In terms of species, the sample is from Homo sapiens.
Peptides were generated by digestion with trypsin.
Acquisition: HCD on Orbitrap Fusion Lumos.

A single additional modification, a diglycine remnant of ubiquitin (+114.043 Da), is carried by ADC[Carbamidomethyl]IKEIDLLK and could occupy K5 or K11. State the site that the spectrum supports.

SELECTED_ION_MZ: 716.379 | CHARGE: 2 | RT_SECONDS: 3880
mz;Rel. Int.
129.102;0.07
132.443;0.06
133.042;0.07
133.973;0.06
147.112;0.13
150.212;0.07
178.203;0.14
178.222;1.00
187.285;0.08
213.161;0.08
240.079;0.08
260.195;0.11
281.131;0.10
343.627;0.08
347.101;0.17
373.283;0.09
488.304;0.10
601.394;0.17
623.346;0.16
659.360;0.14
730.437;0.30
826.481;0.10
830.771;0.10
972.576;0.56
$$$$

Result: site K5, ADC[Carbamidomethyl]IK[GG]EIDLLK. There is a fit between y1 at 147.112, y5 at 601.394 and y6 at 730.437 and K5, and none between y1 at 147.112, y5 at 601.394 and y6 at 730.437 and K11.

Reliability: 99%
What each peak is:
* 129.102 = y1-H2O
* 133.042 = imm(C(cam))
* 147.112 = y1
* 260.195 = y2
* 347.101 = b3
* 373.283 = y3
* 488.304 = y4
* 601.394 = y5
* 623.346 = y9^2
* 730.437 = y6
* 972.576 = y7